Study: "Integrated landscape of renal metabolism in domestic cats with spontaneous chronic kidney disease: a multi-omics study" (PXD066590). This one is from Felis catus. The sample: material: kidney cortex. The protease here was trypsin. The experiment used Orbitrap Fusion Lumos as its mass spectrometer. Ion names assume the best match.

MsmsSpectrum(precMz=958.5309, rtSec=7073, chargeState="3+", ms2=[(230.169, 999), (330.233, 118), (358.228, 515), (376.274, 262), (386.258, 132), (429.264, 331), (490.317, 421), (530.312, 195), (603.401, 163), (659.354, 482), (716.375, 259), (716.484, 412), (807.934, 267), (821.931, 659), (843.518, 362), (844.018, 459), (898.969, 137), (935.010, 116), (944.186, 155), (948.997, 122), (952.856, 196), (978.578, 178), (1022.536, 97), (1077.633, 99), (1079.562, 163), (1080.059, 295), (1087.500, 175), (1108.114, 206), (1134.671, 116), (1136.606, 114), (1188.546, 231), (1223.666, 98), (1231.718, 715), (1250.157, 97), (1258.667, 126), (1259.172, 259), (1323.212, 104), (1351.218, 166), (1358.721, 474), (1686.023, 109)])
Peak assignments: 230.17 -> cleaved tag, 330.23 -> a1, 358.23 -> b1, 376.27 -> y1, 429.26 -> b2, 490.32 -> y2, 530.31 -> b3, 603.40 -> y3, 659.35 -> b4, 716.38 -> b5, 716.48 -> y4, 821.93 -> b11++, 843.52 -> y11++, 844.02 -> y11++ 13C, 898.97 -> b13++, 952.86 -> precursor-NH3+++, 978.58 -> y6, 1087.50 -> b8, 1108.11 -> y16++, 1134.67 -> y8, 1188.55 -> b9, 1231.72 -> y9, 1250.16 -> y19-NH3++, 1258.67 -> y19++, 1259.17 -> y19++ 13C, 1686.02 -> y11
Match: (tmt)-QATEGPC(cam)NTPK(tmt)PGVFDLINK(tmt), 99%
Modified residues: a TMT 6/10/11-plex tag on the N-terminus, carbamidomethylation on C7, a TMT 6/10/11-plex tag on K11 and a TMT 6/10/11-plex tag on K20; Molecular formula: C119[13C]12H212N29[15N]3O37S; Calculated mass: 2872.5725 Da; Error: -0.6 ppm; Intensity explained: 77%; Bond coverage: 15 of 19; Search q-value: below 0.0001; Source protein: Enoyl-CoA delta isomerase 2 (ECI2, A0ABI8A2R4); Taxon: Felis catus